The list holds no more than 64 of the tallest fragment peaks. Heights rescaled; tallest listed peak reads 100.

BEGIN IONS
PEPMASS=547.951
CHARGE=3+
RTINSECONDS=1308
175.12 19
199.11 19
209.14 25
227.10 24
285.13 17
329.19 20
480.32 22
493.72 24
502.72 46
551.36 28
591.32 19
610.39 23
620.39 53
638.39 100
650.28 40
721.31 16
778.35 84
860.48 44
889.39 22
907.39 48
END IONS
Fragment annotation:
mz,ion
175.12,y1+ +R
650.28,y5+
778.35,y7+ +GA
907.39,y8+ +E
502.72,y9++ +P
480.32,b4+
551.36,b5+ +A
638.39,b6+ +S
889.39,y8-H2O+
493.72,y9-H2O++
620.39,b6-H2O+
610.39,a6+
199.11,int PE-CO
227.10,int PE
Peptide: IRPIASPEGASC[Carbamidomethyl]VER, probability 99%
Modifications: carbamidomethylation on C12
Formula: C68H116N22O23S
Calculated monoisotopic mass: 1640.8304 Da
Explained intensity: 80%
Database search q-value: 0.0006

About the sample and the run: The protease here was trypsin. Setup: Orbitrap Exploris 480, HCD.